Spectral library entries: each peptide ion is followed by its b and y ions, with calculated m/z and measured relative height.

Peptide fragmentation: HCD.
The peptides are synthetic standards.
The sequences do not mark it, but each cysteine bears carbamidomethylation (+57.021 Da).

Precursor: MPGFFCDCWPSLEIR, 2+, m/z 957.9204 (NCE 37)
175.119 33 y1
229.101 20 b2
286.122 33 b3
288.203 46 y2
417.246 10 y3
433.190 4 b4
530.330 4 y4
617.362 15 y5
714.414 100 y6
892.400 4 y14^2+
900.494 29 y7
1060.524 64 y8
1175.551 33 y9
1335.582 56 y10
1482.650 45 y11
1629.719 4 y12
1686.740 26 y13

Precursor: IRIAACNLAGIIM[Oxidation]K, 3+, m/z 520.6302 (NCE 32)
147.113 6 y1
260.662 1 y4^2+
263.179 5 b5^2+
270.192 4 b2
294.148 33 y2
324.691 2 y6^2+
343.194 8 b6^2+
383.277 2 b3
400.216 15 b7^2+
407.232 28 y3
454.314 13 b4
456.758 17 b8^2+
520.316 16 y4
525.351 39 b5
577.338 67 y5
648.375 65 y6
685.381 27 b6
761.459 6 y7
799.424 100 b7
875.502 3 y8
912.508 7 b8
1040.567 3 b10

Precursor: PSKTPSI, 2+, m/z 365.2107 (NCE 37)
132.102 61 y1
185.092 48 b2
219.134 54 y2
256.147 5 b5^2+
299.663 6 b6^2+
313.187 23 b3
316.187 100 y3
414.235 34 b4
417.234 22 y4
632.361 5 y6

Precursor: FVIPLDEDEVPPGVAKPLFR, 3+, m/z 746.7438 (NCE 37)
175.119 8 y1
247.144 54 b2
360.228 1 b3
444.277 3 y8^2+
457.281 1 b4
492.803 23 y9^2+
532.324 26 y4
541.329 75 y10^2+
590.864 1 y11^2+
660.419 8 y5
712.898 1 y13^2+
731.456 14 y6
830.525 4 y7
834.933 2 y15^2+
887.546 11 y8
940.002 1 y17^2+
984.599 32 y9
1081.652 100 y10
1180.720 6 y11
1309.763 3 y12
1424.790 2 y13

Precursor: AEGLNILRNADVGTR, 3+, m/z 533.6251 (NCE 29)
201.087 19 b2
258.108 8 b3
333.188 3 y3
432.257 14 y4
444.736 5 y8^2+
501.278 13 y9^2+
547.283 4 y5
557.820 8 y10^2+
614.841 29 y11^2+
671.383 7 y12^2+
699.894 100 y13^2+
732.363 2 y7
764.416 9 y14^2+

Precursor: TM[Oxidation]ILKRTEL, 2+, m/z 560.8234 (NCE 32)
132.102 4 y1
249.090 64 b2
362.174 20 b3
380.240 8 y6^2+
436.782 23 y7^2+
475.258 4 b4
495.276 12 b8^2+
510.300 18 y8^2+
518.293 25 y4
646.388 59 y5
759.472 96 y6
872.556 100 y7

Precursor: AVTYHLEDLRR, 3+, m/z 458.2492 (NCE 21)
171.113 11 b2
175.119 2 y1
222.656 28 y3^2+
272.160 4 b3
401.233 2 y6^2+
469.762 8 y7^2+
551.294 14 y8^2+
601.817 100 y9^2+
651.352 4 y10^2+
929.436 8 b8

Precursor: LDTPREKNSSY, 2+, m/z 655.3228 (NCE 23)
182.081 6 y1
229.118 7 b2
269.113 4 y2
330.166 4 b3
356.145 3 y3
470.188 2 y4
477.754 4 b8^2+
490.743 6 y8^2+
521.270 11 b9^2+
541.267 100 y9^2+
564.786 19 b10^2+
598.283 2 y5
598.781 7 y10^2+
712.362 3 b6
840.457 5 b7
954.500 3 b8
980.480 5 y8
1081.527 2 y9